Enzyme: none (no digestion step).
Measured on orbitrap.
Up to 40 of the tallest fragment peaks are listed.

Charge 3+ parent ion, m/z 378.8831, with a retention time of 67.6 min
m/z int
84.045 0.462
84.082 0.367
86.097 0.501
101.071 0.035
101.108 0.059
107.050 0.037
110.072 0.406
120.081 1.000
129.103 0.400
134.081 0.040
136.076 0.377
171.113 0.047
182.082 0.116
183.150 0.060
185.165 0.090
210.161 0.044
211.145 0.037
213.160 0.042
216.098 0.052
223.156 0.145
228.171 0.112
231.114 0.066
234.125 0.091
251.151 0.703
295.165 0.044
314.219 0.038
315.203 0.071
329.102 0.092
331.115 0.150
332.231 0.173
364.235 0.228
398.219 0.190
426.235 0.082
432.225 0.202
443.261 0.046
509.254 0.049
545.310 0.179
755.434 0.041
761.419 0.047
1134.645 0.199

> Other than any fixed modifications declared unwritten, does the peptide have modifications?
No, nothing to report.

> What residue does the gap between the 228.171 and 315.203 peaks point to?
The distance between the peaks is 87.032, which fits the residue mass of serine (S), 87.032.

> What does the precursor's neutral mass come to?
M = (m/z − 1.00728) × 3 = 1133.627 Da.

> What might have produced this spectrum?
KVSQFIHLY
Match confidence: very strong, 99%

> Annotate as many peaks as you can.
182.082 -> y1, 295.165 -> y2, 432.225 -> y3, 545.310 -> y4, 228.171 -> b2, 315.203 -> b3, 443.261 -> b4, 210.161 -> b2-H2O, 211.145 -> b2-NH3, 426.235 -> b4-NH3, 101.108 -> a1, 216.098 -> internal SQ, 223.156 -> internal IH-CO, 251.151 -> internal IH, 364.235 -> internal IHL, 398.219 -> internal FIH, 84.045 -> imm. Q-NH3, 84.082 -> imm. K-NH3, 86.097 -> imm. L/I, 101.071 -> imm. Q, 110.072 -> imm. H, 120.081 -> imm. F, 136.076 -> imm. Y

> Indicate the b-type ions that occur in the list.
b2, b3 and b4.

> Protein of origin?
Calcitonin gene-related peptide type 1 receptor (CALCRL, Q16602), residues 213 to 221.